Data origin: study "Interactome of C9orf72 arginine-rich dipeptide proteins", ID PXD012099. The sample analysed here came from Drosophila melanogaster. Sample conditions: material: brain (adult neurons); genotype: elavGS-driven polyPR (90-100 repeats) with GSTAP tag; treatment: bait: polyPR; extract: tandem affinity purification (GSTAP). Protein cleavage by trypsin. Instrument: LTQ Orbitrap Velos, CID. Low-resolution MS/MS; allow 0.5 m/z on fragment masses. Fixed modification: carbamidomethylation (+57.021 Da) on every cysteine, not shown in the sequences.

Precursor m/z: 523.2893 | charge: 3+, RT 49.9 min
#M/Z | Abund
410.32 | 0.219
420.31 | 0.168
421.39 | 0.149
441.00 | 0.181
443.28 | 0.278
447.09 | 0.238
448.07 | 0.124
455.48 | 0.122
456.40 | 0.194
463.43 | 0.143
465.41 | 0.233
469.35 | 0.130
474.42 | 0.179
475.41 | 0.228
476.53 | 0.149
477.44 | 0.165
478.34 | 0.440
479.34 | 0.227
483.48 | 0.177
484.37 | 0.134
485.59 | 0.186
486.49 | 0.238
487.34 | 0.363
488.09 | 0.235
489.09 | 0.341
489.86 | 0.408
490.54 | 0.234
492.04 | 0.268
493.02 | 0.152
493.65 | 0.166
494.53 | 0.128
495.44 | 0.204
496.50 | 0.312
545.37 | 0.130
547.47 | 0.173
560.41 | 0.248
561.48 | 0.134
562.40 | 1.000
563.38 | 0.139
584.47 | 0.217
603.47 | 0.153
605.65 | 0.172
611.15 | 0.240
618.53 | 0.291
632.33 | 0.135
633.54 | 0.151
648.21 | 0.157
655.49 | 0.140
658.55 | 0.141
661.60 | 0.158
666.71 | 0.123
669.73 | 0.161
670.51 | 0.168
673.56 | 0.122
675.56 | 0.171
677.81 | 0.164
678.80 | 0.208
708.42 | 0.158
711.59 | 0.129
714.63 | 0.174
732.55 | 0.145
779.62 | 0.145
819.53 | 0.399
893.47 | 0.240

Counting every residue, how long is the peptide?
Residues: 16.

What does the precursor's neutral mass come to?
The m/z less the proton mass (1.00728), all multiplied by 3, is 1566.846 Da.

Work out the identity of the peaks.
y(5) at 475.41; y(6) +S at 562.40; y(7) +I at 675.56; y(8) +G at 732.55; y(14)++ at 661.60; b(6) at 708.42; b(9) +AGG at 893.47; b(11)++ +IS at 547.47; b(13)++ +AA at 618.53; y(6)-NH3 at 545.37; y(6) 13C at 563.38

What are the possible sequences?
- FVKDFAAGGISAAVSK, probability 0.98

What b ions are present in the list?
b6, b9, b11 and b13.